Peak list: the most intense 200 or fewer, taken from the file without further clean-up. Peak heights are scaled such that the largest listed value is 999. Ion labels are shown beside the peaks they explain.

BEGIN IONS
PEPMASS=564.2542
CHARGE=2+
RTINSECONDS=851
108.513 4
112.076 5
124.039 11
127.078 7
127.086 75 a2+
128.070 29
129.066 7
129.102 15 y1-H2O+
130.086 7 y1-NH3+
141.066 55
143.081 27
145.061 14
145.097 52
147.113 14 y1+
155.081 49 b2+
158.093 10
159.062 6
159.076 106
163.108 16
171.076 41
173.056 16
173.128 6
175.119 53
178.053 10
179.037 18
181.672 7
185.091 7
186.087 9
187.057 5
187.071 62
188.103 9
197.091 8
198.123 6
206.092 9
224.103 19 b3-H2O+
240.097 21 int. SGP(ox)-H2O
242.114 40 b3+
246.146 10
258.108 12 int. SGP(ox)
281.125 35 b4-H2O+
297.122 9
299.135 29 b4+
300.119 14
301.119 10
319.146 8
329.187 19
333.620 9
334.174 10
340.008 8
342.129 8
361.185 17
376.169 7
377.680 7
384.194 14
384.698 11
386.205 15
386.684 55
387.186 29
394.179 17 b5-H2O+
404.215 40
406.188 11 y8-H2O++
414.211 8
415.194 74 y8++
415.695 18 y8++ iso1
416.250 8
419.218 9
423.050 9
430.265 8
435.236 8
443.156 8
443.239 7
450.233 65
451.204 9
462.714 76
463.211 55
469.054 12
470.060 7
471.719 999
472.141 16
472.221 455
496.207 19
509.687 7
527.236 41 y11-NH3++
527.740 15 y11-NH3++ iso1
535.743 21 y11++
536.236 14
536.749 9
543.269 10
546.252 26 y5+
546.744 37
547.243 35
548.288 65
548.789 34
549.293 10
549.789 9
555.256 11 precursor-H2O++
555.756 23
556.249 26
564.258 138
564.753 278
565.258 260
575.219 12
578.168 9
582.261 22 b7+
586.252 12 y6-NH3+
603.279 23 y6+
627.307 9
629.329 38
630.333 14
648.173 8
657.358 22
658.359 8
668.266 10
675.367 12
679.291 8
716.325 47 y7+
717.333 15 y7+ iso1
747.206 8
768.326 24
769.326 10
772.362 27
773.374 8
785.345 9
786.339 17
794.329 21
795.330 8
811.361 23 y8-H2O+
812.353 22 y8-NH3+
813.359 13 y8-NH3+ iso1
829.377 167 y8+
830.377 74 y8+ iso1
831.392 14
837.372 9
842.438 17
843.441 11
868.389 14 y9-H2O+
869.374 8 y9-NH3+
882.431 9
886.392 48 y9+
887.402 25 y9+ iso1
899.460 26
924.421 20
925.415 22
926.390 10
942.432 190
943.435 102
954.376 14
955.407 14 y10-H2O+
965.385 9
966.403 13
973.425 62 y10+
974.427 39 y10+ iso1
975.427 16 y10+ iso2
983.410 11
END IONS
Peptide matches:
* GPSGP(ox)P(ox)GP(ox)DGNK, probability 75%
Precursor neutral mass: 1126.494 Da

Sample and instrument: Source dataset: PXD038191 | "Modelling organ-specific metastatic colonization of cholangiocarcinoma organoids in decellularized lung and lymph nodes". The sample originates from Homo sapiens. Sample details: material: decellularized lung tissue. Digest: trypsin. Precursors were fragmented using HCD; instrument: Orbitrap Fusion Lumos.